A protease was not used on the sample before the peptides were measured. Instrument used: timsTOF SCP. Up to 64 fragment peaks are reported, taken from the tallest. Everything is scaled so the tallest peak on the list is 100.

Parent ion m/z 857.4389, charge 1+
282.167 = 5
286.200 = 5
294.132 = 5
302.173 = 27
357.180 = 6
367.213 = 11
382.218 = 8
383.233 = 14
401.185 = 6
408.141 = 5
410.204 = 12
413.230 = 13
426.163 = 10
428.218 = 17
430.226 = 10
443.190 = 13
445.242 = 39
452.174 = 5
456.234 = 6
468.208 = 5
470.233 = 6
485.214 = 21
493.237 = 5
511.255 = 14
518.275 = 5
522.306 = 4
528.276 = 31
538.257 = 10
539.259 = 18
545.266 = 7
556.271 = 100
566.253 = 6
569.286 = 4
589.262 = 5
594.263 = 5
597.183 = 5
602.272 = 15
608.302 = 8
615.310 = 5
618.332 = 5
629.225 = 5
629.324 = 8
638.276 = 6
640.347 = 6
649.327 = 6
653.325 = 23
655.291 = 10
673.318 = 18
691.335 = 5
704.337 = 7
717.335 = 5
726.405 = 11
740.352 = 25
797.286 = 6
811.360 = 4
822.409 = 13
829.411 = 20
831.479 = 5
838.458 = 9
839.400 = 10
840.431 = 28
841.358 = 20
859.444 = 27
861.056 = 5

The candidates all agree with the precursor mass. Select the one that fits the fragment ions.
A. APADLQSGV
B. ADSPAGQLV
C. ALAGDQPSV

It is C, ALAGDQPSV.

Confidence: almost certain
Peak annotations: y3 +PSV (302.173), y4 +Q (430.226), y5 +D (545.266), y6 +G (602.272), y7 +A (673.318), b5 (428.218), b6 +Q (556.271), b7 +P (653.325), b8 +S (740.352), y7-H2O (655.291), b5-H2O (410.204), b6-H2O (538.257), b6-NH3 (539.259), a6 (528.276), p-H2O (839.400), p-NH3 (840.431), internal LAGD (357.180)